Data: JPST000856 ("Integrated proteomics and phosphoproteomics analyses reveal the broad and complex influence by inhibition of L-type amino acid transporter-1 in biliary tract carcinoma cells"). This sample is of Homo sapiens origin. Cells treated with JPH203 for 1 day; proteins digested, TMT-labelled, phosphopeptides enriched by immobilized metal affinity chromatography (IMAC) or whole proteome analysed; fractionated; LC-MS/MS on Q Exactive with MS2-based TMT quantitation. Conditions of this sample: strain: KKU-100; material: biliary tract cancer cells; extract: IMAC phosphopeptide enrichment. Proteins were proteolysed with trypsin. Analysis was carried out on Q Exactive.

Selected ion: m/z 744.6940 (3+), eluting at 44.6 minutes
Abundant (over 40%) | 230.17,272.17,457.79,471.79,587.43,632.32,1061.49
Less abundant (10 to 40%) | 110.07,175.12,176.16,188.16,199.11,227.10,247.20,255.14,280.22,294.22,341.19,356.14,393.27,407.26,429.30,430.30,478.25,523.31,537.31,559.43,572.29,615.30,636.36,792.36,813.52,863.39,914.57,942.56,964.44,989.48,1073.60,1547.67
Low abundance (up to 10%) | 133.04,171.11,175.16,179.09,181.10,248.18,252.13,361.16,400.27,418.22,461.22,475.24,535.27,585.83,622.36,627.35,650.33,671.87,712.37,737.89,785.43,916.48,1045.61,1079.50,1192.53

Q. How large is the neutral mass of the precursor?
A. (m/z − 1.00728) × 3 = 2231.060 Da.

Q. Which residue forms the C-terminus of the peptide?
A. R (arginine).

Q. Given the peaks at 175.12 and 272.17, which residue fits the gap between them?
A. The separation is 97.05, consistent with proline (P) at residue mass 97.05.

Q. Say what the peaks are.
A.
immonium H: 110.07
immonium C(cam): 133.04
int PT-CO: 171.11
y1: 175.12
int PT-H2O: 181.10
int PT: 199.11
int PE: 227.10
whole tag: 230.17
y2-NH3: 255.14
y2: 272.17
b1 2+: 294.22
y3-H3PO4: 341.19
int PEE: 356.14
b3 2+: 407.26
b4 2+: 471.79
y4-H3PO4: 478.25
y5-H3PO4: 535.27
b5 2+: 537.31
a1: 559.43
b6 2+: 585.83
b1: 587.43
b7-H2O 2+: 627.35
y6-H3PO4: 632.32
b7 2+: 636.36
b8 2+: 671.87
y7-H3PO4: 792.36
b3: 813.52
y8-H3PO4: 863.39
a4: 914.57
b4: 942.56
y9-H3PO4: 964.44
a5: 1045.61
y10-H3PO4: 1061.49
b5: 1073.60
y11-H3PO4: 1192.53
y14-H3PO4: 1547.67

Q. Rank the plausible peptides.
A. (tmt)-K(tmt)PEEMPTAC(cam)PGHS(ph)PR
Reliability: near certain, 99%
Other contenders: nothing close

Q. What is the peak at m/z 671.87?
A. The peak at m/z 671.87 is assigned to b8 2+, which represents the first 8 residues (KPEEMPTA), charge 2+.

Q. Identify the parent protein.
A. SWI/SNF-related matrix-associated actin-dependent regulator of chromatin subfamily A-like protein 1 (SMARCAL1, Q9NZC9), residues 100 to 114.

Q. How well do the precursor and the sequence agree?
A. The error is -1.4 ppm, given a calculated m/z of 744.6951.

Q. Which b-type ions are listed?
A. b1, b3, b4, b5, b6, b7 and b8.